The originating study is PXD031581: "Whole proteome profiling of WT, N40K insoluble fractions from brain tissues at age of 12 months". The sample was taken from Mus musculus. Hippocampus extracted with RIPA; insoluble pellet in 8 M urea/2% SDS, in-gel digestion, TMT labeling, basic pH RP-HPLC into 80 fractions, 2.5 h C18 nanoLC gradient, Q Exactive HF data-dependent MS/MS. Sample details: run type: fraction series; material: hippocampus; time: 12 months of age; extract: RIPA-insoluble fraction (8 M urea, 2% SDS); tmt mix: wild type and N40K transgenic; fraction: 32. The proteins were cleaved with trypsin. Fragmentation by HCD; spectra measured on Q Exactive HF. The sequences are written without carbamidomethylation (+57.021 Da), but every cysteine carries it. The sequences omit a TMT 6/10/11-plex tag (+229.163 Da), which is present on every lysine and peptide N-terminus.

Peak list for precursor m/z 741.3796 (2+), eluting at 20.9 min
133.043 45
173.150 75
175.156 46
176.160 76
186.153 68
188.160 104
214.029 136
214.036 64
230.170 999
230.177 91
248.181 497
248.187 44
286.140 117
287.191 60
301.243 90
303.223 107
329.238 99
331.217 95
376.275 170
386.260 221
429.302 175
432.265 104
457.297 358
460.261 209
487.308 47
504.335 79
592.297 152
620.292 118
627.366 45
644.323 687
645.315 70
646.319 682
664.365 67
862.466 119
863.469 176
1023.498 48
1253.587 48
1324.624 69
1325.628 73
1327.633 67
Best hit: TECPTCQK (confidence 0.99)
Mods: only the fixed ones; Mass error: +1.8 ppm; Intensity explained: 35%; Cleavages seen: 6 of 7; Species: Mus musculus
Fragment matches: tag ion at 230.170; b2+ at 460.261; y1+ at 376.275; a3+ at 592.297; y5+ at 862.466; b3+ at 620.292; a1+ at 303.223; a2+ at 432.265; b1+ at 331.217; y2+ at 504.335; y3+ at 664.365; y2-NH3+ at 487.308; imm(C(cam)) at 133.043